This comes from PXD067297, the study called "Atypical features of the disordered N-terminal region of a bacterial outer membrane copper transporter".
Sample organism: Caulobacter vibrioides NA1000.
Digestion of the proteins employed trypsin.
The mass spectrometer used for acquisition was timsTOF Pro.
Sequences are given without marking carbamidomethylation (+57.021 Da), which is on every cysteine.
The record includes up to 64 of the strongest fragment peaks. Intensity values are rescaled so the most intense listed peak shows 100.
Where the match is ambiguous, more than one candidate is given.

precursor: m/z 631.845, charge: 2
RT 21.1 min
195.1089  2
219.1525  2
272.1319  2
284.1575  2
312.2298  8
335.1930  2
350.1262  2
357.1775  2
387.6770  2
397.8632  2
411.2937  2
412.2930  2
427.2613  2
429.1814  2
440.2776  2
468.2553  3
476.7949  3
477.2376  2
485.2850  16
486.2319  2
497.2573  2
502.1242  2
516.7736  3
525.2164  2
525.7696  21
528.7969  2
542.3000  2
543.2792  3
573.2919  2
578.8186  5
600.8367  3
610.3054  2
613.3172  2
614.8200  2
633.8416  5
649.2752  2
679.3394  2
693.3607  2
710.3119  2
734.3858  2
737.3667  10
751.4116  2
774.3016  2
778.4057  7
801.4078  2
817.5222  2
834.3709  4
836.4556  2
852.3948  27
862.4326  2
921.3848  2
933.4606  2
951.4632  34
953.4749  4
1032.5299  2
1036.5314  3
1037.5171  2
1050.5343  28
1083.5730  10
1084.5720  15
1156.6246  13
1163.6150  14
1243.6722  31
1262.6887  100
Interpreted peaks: 272.13: y2-NH3, 312.23: b3, 411.29: b4, 468.26: y4-NH3, 485.29: y4, 525.77: y9^2, 737.37: y6, 778.41: b7, 852.39: y7, 933.46: y8-H2O, 951.46: y8, 1032.53: y9-H2O, 1050.53: y9, 1163.62: y10, 1262.69: prec
Proposed peptides: {"VLVVDDHPVNR": "very strong"}
PTMs: none | Molecular formula: C55H91N17O17 | Theoretical neutral mass: 1261.6779 Da | Matched intensity: 62% | Bond coverage: 6 of 10 | From protein: histidine kinase (CCNA_03171, A0A0H3CCG2) | Observed mass: 1261.675 Da | Stretches of unproven order: D6-H7, P8-R11